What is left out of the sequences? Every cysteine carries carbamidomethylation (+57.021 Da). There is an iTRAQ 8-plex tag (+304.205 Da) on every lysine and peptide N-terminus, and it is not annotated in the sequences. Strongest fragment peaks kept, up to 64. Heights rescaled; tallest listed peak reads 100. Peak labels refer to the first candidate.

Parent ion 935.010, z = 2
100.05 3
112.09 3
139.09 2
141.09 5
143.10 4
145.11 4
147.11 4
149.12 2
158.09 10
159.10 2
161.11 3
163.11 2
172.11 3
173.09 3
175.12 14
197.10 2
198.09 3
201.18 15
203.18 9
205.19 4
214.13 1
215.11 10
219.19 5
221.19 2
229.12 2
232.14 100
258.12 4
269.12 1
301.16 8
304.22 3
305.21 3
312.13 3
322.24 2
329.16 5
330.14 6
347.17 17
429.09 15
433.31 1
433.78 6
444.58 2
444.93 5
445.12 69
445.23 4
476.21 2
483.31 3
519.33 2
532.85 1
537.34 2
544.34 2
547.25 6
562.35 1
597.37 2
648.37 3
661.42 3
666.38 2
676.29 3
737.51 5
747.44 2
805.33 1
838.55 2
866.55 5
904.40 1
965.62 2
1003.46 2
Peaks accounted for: y(1) at 175.12 | y(2) at 232.14 | y(3) at 347.17 | y(4) at 476.21 | y(5) at 547.25 | y(6) at 676.29 | y(7) at 805.33 | y(8) at 904.40 | y(9) at 1003.46 | b(1) at 737.51 | b(2) at 866.55 | b(3) at 965.62 | b(5)++ at 597.37 | y(1)-NH3 at 158.09 | y(2)-H2O at 214.13 | y(2)-NH3 at 215.11 | y(3)-H2O at 329.16 | y(3)-NH3 at 330.14 | a(2) at 838.55 | internal EV at 229.12 | Imm-R-NH3 at 112.09 | cleaved tag at 305.21
Top hit: KEVVEEAEN(deam)GR (99%)
Monoisotopic mass: 1868.0101 Da; Backbone bonds with an ion: 10 of 10; Residues whose order the peaks leave open: none

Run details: The sample was sourced from Rattus rattus. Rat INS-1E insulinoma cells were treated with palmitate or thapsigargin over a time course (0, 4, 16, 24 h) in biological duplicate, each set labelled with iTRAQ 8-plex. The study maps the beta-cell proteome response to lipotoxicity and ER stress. The sample: material: INS-1E insulinoma cells; strain: INS-1E. The protease used was trypsin. Measured on LTQ Orbitrap Velos (HCD).